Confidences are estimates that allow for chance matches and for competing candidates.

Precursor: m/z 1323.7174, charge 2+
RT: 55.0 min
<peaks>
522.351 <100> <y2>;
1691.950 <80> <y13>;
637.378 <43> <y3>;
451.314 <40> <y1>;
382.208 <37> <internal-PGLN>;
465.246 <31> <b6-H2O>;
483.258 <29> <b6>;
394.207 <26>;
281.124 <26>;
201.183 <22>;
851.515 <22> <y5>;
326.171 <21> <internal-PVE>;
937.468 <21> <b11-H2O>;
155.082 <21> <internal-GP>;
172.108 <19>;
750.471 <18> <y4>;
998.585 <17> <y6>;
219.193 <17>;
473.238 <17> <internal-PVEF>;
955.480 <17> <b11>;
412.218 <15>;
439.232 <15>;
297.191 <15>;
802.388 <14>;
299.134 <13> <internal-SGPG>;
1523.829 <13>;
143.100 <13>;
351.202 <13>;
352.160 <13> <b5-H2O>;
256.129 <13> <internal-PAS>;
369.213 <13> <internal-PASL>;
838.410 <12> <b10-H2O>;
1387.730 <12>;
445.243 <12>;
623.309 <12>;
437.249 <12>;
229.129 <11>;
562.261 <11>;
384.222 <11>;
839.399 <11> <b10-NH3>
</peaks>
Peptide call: ASGPGLNTTGVPASLPVEFTIDAK(itraq8)
Probability correct: 0.90
Mods: an iTRAQ 8-plex tag on K24 | Molecular formula: C111[13C]7H192N29[15N]O38 | Mass error: -0.6 ppm | Matched intensity: 67% | Backbone bonds with an ion: 8 of 23 | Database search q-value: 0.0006 | Neutral mass: 2645.420 Da

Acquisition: Proteins were proteolysed with trypsin. For these measurements the instrument was Q Exactive.